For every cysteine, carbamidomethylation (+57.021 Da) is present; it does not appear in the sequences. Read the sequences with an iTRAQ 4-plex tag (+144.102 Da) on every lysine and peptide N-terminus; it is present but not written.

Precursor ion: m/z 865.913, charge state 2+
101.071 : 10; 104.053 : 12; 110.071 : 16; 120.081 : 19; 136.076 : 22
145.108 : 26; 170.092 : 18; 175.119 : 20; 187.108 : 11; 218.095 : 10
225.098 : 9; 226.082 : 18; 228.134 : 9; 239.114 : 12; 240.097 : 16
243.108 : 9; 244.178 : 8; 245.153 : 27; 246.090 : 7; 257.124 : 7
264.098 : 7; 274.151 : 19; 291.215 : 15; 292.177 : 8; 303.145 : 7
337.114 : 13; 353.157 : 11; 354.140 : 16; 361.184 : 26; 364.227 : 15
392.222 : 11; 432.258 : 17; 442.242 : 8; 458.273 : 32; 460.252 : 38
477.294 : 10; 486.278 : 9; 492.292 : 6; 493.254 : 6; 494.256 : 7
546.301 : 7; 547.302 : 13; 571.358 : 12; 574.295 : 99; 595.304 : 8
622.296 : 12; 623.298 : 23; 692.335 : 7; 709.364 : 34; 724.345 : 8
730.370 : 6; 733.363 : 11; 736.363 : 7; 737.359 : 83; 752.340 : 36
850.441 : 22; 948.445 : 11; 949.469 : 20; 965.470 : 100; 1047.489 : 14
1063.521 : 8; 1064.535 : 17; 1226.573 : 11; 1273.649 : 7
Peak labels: 274.151 [b1], 361.184 [b2], 460.252 [b3], 574.295 [b4], 737.359 [b5], 850.441 [b6], 965.470 [b7], 1064.535 [b8], 442.242 [b3-H2O], 948.445 [b7-NH3], 432.258 [a3], 546.301 [a4], 709.364 [a5], 187.108 [SV internal], 218.095 [NM-CO internal], 228.134 [VQ internal], 243.108 [QN internal], 246.090 [NM internal], 257.124 [QQ internal], 101.071 [imm Q], 104.053 [imm M], 120.081 [imm F], 136.076 [imm Y], 145.108 [cleaved tag]
Peptide: ESVNYLDVQQNMF - confident, 99%
Mods: only the fixed ones
Formula: C73[13C]3H115N18[15N]O25S
Calculated monoisotopic mass: 1729.8103 Da
Share of listed intensity explained: 55%
Bond coverage: 8 of 12
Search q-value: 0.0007
Taxon: Mus musculus
Measured neutral mass: 1729.811 Da
Termini: one end was not made by the enzyme

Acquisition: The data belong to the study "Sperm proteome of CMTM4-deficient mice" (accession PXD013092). The sample analysed here came from Mus musculus. Enzyme used for proteolysis: trypsin. Data acquired on Q Exactive.